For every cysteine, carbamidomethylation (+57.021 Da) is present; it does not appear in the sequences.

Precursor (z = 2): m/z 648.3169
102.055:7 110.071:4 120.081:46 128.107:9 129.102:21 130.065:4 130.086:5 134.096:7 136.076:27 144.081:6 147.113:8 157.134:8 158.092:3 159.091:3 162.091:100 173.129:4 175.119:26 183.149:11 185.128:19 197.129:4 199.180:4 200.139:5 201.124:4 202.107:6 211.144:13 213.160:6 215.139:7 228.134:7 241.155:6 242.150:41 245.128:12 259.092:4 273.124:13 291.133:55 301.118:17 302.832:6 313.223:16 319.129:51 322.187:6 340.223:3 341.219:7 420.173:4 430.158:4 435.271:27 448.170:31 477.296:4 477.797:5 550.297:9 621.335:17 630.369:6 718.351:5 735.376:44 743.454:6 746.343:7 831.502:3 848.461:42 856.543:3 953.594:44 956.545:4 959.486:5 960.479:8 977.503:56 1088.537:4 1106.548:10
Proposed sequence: (+42.01)-FEELNADLFR
Estimated probability: 0.70
Runners-up: none found
Measured neutral mass: 1294.619 Da
Labelled peaks:
y1: 175.12
y2: 322.19
y3: 435.27
y4: 550.30
y5: 621.34
y6: 735.38
y7: 848.46
y8: 977.50
y9: 1106.55
b2: 319.13
b3: 448.17
y1-NH3: 158.09
y6-NH3: 718.35
y8-H2O: 959.49
y8-NH3: 960.48
y9-H2O: 1088.54
b2-H2O: 301.12
b3-H2O: 430.16
a1: 162.09
a2: 291.13
a3: 420.17
int. LN-CO: 200.14
int. LN: 228.13
int. EE: 259.09
immonium E: 102.06
immonium F: 120.08

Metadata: The sample was prepared from Mus musculus. Digestion: trypsin. Fragment ions were generated by HCD.